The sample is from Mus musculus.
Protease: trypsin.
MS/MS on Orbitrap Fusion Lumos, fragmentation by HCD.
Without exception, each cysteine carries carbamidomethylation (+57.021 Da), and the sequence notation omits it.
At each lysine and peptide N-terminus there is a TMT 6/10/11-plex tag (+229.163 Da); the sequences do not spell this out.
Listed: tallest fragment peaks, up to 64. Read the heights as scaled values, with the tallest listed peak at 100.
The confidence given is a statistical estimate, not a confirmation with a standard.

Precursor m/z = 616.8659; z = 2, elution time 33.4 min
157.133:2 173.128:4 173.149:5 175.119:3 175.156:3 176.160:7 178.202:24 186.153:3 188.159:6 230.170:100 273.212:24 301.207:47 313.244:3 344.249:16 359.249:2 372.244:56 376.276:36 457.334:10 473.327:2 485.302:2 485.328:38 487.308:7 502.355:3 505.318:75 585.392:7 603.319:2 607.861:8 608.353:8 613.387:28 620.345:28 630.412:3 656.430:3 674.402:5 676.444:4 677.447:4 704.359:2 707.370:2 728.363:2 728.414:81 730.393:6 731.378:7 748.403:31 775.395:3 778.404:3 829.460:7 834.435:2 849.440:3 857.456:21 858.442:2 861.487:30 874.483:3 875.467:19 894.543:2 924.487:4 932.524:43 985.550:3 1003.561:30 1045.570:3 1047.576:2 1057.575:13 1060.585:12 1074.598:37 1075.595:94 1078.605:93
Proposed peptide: AALQDEK
Estimated confidence: near certain, 99%
Formula: C48[13C]8H95N11[15N]2O17 | Error: -0.4 ppm | Bond coverage: 6 of 6
Ion assignments: cleaved tag (230.170) | a1 (273.212) | b1 (301.207) | a2 (344.249) | y1-NH3 (359.249) | b2 (372.244) | y1 (376.276) | a3 (457.334) | b3 (485.328) | y2-H2O (487.308) | y2 (505.318) | a4 (585.392) | y3-NH3 (603.319) | prec-H2O++ (607.861) | prec-NH3++ (608.353) | b4 (613.387) | y3 (620.345) | b5 (728.414) | y4-H2O (730.393) | y4-NH3 (731.378) | y4 (748.403) | a6 (829.460) | b6 (857.456) | y5 (861.487) | y6 (932.524)